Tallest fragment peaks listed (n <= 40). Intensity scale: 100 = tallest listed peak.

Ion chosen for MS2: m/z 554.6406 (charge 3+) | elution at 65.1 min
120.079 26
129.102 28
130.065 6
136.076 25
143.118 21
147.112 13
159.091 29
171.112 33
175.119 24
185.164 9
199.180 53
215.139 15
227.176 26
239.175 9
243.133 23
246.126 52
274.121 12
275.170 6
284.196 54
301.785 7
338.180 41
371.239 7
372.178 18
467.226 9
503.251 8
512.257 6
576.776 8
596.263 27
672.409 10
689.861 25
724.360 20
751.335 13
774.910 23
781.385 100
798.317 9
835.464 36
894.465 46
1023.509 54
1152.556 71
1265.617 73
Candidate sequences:
1. LGLLLEELGKEEYR (99%)
Precursor error: -2.2 ppm; Share of listed intensity explained: 75%; Bonds covered: 13 of 13; Protein: 5'-3' exoribonuclease 1 (SMACR_06532, A0A8S8ZW71); Protein positions: 339-352; Measured neutral mass: 1660.900 Da; Order not fixed by the main ion series: none
Fragment annotation:
- y1, 175.119
- y2, 338.180
- y3, 467.226
- y4, 596.263
- y5, 724.360
- y6, 781.385
- y7, 894.465
- y8, 1023.509
- y8++, 512.257
- y9, 1152.556
- y9++, 576.776
- y10, 1265.617
- y11++, 689.861
- y13++, 774.910
- b2, 171.112
- b3, 284.196
- y8-H2O++, 503.251
- a2, 143.118
- int. LL-CO, 199.180
- int. LE-CO, 215.139
- int. LL, 227.176
- int. LE, 243.133
- int. LEE, 372.178
- imm. Y, 136.076

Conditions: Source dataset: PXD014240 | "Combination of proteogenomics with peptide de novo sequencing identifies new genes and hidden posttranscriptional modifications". The sample derives from Sordaria macrospora. The sample: strain: R19027 (wild type); genotype: wild type; genome: PRJNA391581; material: mycelium; time: 7 days; medium: BMM liquid medium; method: trypsin digestion, pH 8. Protease used: trypsin.